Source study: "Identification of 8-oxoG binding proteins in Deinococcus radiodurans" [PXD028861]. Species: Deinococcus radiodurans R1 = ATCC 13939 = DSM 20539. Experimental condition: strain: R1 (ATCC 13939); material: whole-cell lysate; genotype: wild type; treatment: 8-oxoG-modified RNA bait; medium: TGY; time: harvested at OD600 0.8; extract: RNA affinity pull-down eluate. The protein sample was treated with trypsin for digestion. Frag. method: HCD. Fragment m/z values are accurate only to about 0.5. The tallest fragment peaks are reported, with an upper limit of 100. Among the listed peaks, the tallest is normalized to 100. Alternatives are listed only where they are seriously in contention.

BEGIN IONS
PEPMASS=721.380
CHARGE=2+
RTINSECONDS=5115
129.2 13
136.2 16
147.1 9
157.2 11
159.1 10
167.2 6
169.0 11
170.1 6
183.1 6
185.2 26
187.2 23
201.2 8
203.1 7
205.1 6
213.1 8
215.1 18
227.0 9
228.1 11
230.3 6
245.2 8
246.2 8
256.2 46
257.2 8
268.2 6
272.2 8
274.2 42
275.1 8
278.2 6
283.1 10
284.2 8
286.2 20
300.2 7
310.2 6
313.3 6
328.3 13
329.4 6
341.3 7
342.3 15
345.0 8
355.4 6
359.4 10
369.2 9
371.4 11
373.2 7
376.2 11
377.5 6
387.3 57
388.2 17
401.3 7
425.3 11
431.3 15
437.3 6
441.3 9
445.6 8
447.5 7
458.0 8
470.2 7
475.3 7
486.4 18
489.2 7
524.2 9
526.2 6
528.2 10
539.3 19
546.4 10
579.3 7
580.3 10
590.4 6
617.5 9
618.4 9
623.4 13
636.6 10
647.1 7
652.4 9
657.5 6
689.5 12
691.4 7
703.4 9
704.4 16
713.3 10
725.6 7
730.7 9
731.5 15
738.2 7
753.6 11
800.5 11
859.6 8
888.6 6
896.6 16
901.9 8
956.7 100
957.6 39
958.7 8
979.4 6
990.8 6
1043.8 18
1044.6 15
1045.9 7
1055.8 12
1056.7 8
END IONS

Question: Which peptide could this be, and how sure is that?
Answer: DSALVPELADNLGK (confident, 99%)

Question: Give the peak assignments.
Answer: y1+ = 147.1, y4+ = 431.3, y5+ = 546.4, y6+ = 617.5, y8+ = 859.6, y9+ = 956.7, y10+ = 1055.8, b2+ = 203.1, b3+ = 274.2, b4+ = 387.3, b5+ = 486.4, b9+ = 896.6, y1-H2O+ = 129.2, y2-NH3+ = 187.2, y3-NH3+ = 300.2, b2-H2O+ = 185.2, b3-H2O+ = 256.2, b4-H2O+ = 369.2, a3+ = 246.2, a4+ = 359.4, b4+ iso1 = 388.2, y9+ iso1 = 957.6, y10+ iso1 = 1056.7

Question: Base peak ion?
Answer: The ion at m/z 956.7 is y9+, corresponding to the last 9 residues (PELADNLGK), charge 1+.